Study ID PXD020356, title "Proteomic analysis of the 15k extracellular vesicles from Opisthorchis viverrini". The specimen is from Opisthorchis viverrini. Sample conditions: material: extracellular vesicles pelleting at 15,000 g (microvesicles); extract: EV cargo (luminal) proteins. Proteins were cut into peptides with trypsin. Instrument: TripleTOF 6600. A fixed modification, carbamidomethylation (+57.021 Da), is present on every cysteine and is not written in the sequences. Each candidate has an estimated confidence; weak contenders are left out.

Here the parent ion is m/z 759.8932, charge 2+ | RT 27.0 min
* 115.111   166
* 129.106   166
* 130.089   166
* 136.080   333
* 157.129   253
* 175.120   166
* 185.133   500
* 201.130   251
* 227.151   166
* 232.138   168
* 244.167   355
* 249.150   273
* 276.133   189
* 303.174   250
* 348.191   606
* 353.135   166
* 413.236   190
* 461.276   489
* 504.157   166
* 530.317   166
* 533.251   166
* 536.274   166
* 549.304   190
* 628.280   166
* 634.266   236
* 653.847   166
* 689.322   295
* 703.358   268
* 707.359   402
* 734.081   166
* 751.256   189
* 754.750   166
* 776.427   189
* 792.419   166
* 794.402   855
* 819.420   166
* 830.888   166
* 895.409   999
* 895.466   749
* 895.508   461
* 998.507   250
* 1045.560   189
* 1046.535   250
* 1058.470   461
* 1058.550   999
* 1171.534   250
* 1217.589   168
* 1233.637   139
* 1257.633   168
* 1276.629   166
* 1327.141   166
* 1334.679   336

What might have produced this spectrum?
IAYLYTSGTTGFPK, probability 0.99

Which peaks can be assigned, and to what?
244.167 (y2), 348.191 (b3), 461.276 (b4), 549.304 (y5), 703.358 (y13(2+)), 707.359 (y7), 794.402 (y8), 895.466 (y9), 1257.633 (b12-H2O), 1334.679 (y12)

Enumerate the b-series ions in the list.
b3 and b4.

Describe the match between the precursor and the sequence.
The deviation from the calculated m/z of 759.8956 is -3.1 ppm.